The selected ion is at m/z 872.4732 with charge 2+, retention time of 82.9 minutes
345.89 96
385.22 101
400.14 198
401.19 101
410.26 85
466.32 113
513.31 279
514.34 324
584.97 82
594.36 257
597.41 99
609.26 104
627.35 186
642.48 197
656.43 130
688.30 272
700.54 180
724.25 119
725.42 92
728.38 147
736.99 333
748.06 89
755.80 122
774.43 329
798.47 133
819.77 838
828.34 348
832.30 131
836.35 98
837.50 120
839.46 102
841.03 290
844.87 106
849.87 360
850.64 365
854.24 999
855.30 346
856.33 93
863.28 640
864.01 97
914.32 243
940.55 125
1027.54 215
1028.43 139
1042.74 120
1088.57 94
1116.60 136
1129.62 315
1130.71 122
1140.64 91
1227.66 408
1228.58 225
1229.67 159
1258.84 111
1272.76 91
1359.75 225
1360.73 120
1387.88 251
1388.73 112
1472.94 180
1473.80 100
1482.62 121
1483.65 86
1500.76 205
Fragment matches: b3 at 385.22; b5-H2O at 597.41; y6 at 656.43; y13^2+ at 736.99; precursor-H2O^2+ at 863.28; y9 at 1042.74; b9 at 1088.57; y10 at 1129.62; y10 iso1 at 1130.71; b11 at 1272.76; y12 at 1359.75; y12 iso1 at 1360.73; y13 at 1472.94; y13 iso1 at 1473.80; b13 at 1500.76
Call: (cam)-TLLTESKEEAIDLPK, 0.60; else none of these, 0.40

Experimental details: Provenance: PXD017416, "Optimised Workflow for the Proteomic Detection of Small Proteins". The specimen is from Bacillus subtilis subsp. subtilis str. 168. The enzyme used for digestion was trypsin. Fragmentation used: CID. Fragment m/z values are accurate only to about 0.5.